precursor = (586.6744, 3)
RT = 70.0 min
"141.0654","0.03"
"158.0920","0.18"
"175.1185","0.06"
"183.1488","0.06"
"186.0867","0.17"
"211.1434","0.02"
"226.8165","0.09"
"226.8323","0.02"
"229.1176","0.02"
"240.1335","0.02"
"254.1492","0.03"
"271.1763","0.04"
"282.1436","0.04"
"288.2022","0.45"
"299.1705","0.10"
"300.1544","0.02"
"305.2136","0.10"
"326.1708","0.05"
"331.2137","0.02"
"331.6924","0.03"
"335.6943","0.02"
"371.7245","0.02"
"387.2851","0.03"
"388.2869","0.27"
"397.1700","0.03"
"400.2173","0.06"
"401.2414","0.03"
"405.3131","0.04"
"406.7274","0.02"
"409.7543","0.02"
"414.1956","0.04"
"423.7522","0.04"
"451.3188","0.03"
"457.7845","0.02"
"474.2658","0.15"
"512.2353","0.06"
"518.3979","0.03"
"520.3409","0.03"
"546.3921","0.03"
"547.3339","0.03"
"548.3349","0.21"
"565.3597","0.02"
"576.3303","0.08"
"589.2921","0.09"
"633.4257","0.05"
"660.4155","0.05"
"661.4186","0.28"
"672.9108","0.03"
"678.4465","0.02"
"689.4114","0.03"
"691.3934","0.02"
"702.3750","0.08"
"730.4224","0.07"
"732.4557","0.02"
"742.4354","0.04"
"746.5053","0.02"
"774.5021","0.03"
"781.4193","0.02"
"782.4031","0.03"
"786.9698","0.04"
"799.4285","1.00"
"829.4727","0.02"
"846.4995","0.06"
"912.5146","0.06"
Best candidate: NALDK(+304.21)IPLDADLR
Assignment confidence: 0.99
Could also be: none close
Molecular formula: C71[13C]7H133N19[15N]2O24
Theoretical neutral mass: 1757.0008 Da
Mass error: +0.3 ppm
Matched intensity: 78%
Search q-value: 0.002
Neutral mass: 1757.001 Da
Order not fixed by the main ion series: N1-A2, A10-D11
What each peak is: {"158.09": "a2", "175.12": "y1", "183.15": "int IP-CO", "186.09": "b2", "211.14": "int IP", "229.12": "int LD", "271.18": "a3", "282.14": "b3-NH3", "288.20": "y2", "299.17": "b3", "300.15": "int ALD", "305.21": "whole tag", "326.17": "int PLD", "397.17": "b4-NH3", "400.22": "y7++", "414.20": "b4", "423.75": "b5++", "474.27": "y4", "512.24": "int PLDAD", "518.40": "int K(+304.21)I-CO", "520.34": "int DK(+304.21)-CO", "546.39": "int K(+304.21)I", "548.33": "int DK(+304.21)", "589.29": "y5", "661.42": "int LDK(+304.21)", "672.91": "y9++", "702.38": "y6", "730.42": "y10++", "732.46": "int ALDK(+304.21)", "774.50": "int LDK(+304.21)I", "781.42": "y7-H2O", "782.40": "y7-NH3", "786.97": "y11++", "799.43": "y7", "829.47": "b5-NH3", "846.50": "b5", "912.51": "y8"}

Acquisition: Protein digestion was performed with trypsin. The mass spectrometer used for acquisition was Orbitrap Fusion Lumos.